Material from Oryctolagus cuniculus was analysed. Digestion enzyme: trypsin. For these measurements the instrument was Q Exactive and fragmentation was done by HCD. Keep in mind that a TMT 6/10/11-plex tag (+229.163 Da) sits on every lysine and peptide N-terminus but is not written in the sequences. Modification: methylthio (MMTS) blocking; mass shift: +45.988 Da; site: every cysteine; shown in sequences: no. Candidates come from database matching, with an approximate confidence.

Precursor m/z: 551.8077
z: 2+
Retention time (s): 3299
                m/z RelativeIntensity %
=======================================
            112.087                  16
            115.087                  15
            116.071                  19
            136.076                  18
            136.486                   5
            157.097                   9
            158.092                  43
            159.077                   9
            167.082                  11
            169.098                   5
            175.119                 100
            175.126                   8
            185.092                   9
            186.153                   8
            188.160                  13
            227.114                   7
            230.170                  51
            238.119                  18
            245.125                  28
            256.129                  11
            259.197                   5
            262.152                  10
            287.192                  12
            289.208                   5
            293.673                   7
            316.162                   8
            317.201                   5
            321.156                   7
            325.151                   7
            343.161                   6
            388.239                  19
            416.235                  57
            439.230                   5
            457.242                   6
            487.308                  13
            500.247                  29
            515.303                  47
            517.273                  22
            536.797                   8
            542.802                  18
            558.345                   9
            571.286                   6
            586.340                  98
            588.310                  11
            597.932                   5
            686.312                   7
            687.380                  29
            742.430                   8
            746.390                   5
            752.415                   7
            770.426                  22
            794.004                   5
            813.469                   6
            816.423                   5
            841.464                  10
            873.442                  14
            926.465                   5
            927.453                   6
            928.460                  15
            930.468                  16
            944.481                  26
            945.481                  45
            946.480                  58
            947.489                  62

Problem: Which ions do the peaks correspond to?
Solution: 175.119 = y1 +R, 262.152 = y2 +S, 517.273 = y5 +PSA, 588.310 = y6 +A, 687.380 = y7 +V, 816.423 = y8 +E, 287.192 = b1 +G, 416.235 = b2 +E, 515.303 = b3 +V, 586.340 = b4 +A, 770.426 = b6 +PS, 841.464 = b7 +A, 158.092 = y1-17, 245.125 = y2-17, 316.162 = y3-17, 500.247 = y5-17, 571.286 = y6-17, 752.415 = b6-18, 259.197 = a1, 388.239 = a2, 487.308 = a3, 558.345 = a4, 742.430 = a6, 813.469 = a7, 542.802 = prec-18^2+, 157.097 = int PS-28, 159.077 = int SA, 167.082 = int PS-18, 169.098 = int AP, 185.092 = int PS, 238.119 = int APS-18, 256.129 = int APS, 343.161 = int PSAS, 112.087 = R-17 immonium, 230.170 = intact tag

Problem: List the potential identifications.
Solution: GEVAPSASR, very strong, 99%

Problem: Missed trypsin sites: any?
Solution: Missed sites: 0.

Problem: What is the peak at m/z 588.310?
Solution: mz=588.310; ion=y6; description=the last 6 residues (APSASR), charge 1+

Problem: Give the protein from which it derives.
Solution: Galectin (LGALS1, G1TPZ1), residues 21 to 29.